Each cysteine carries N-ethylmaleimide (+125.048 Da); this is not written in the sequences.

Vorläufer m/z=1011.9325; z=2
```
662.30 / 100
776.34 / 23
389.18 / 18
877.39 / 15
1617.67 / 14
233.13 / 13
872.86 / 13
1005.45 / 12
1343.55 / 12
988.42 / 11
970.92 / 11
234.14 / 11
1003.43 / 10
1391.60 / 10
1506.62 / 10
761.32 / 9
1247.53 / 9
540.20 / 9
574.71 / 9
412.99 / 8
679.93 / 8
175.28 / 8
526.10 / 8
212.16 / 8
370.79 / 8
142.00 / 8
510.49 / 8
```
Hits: {"M(+15.99)LQQDEEQQTNPTDDSK": "99%"}
Modifications: oxidation on M1
Formula: C79H127N23O37S
Calculated mass: 2021.8484 Da
Mass error: +1.0 ppm
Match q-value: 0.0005
Protein match: Nuclear pore complex protein Nup205 (Nup205, Q8IQV9)
Residues: 1839-1855
Precursor neutral mass: 2021.850 Da
Residues whose order the peaks leave open: M1-Q3, E7-Q8, P12-D15, S16-K17
Ion assignments: 234.14 is y2 | 662.30 is y6 | 776.34 is y7 | 877.39 is y8 | 1005.45 is y9 | 1391.60 is y12 | 1506.62 is y13 | 389.18 is b3 | 761.32 is b6 | 1247.53 is b10 | 988.42 is y9-NH3 | 1617.67 is y14-NH3 | 872.86 is y15-H2O++ | 1343.55 is b11-H2O | 233.13 is a2 | 1003.43 is p-NH3++

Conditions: The biological material was derived from Drosophila melanogaster. Conditions of this sample: strain: S2R+; material: cells; genotype: control knockdown (lacZ dsRNA). The proteins underwent trypsin digestion. Instrument used: Q Exactive Plus. Fragmentation used: HCD.